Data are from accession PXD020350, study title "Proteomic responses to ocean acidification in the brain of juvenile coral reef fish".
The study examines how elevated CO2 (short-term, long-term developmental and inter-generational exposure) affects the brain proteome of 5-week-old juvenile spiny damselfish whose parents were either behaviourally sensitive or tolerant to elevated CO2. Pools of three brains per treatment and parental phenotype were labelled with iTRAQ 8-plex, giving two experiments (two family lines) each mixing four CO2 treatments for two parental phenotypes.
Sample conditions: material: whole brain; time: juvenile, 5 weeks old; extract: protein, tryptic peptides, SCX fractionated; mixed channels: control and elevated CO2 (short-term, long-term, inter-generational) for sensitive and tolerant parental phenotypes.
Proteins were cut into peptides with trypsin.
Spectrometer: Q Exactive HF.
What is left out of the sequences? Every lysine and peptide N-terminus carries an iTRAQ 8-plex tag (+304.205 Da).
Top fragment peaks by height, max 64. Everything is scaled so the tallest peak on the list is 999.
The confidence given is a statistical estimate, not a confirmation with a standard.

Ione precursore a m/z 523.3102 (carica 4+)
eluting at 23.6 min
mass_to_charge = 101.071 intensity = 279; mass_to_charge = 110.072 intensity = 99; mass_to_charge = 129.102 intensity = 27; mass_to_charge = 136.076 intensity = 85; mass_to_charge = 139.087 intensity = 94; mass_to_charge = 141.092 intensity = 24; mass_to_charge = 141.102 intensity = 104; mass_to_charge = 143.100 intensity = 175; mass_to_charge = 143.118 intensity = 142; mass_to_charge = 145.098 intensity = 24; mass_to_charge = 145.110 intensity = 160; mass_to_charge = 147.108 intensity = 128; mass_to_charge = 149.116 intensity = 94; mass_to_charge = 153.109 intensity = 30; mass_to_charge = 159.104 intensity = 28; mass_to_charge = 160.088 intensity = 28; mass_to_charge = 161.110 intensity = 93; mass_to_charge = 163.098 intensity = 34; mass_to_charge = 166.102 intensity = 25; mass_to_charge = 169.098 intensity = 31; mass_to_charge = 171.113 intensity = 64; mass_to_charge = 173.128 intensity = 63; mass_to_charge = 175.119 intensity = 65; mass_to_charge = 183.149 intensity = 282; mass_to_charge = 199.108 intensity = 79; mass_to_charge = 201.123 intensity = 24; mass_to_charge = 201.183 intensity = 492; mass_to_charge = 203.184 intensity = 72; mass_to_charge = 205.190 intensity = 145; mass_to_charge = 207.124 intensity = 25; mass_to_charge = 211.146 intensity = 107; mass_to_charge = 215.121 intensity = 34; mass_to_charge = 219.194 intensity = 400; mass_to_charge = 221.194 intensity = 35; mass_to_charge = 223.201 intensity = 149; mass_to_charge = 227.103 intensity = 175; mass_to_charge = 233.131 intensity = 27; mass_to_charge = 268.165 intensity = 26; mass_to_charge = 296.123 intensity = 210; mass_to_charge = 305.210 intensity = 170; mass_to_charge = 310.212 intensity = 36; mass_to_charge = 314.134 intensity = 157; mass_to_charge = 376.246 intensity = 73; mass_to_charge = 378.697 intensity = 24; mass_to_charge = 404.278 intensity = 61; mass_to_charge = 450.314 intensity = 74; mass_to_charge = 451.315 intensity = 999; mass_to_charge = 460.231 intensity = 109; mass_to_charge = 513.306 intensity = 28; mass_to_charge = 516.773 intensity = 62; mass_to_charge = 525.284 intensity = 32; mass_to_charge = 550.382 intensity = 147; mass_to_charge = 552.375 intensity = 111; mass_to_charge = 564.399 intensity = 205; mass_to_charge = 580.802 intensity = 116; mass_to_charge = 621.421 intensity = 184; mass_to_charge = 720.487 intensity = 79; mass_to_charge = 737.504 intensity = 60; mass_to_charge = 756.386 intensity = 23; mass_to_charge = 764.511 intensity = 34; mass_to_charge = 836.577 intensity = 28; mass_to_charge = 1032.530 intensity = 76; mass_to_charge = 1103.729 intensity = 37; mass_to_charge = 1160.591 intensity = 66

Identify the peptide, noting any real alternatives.
  AHENYLQPLVAVK (confidence 0.99)

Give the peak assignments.
101.07 → imm(Q)
110.07 → imm(H)
136.08 → imm(Y)
305.21 → cleaved tag
310.21 → internal PLV
376.25 → b1
378.70 → b4++
451.32 → y1
460.23 → b5++
513.31 → b2
516.77 → b6++
550.38 → y2
580.80 → b7++
621.42 → y3
720.49 → y4
756.39 → b4
1032.53 → b6
1160.59 → b7

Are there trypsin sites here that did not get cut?
No.